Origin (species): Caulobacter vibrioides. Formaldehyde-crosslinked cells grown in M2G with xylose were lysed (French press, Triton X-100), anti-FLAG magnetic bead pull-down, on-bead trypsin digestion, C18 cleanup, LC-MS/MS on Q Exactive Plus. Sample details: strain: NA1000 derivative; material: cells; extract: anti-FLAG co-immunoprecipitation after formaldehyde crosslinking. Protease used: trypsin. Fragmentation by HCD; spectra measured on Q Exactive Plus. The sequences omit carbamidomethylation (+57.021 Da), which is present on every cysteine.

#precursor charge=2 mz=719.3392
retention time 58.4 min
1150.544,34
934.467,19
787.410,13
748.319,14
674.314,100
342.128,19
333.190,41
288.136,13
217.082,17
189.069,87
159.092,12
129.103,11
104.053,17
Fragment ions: {"M immonium": 104.05, "y1-H2O": 129.10, "W immonium": 159.09, "b2": 189.07, "int. SE": 217.08, "b3": 288.14, "y2": 333.19, "int. PED": 342.13, "y5": 674.31, "y7": 934.47, "y9": 1150.54}
Call: MGVSEFLPEDWK
Reliability: 99%
Alternative assignments: -
Modified residues: none
Cleavages seen: 5 of 11
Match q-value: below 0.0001
Source protein: Fumarylacetoacetate hydrolase family protein (xylX, A0A0H3C4T2)
Location: 1-12
Stretches of unproven order: M1-G2, S4-E5, F6-L7, P8-D10, W11-K12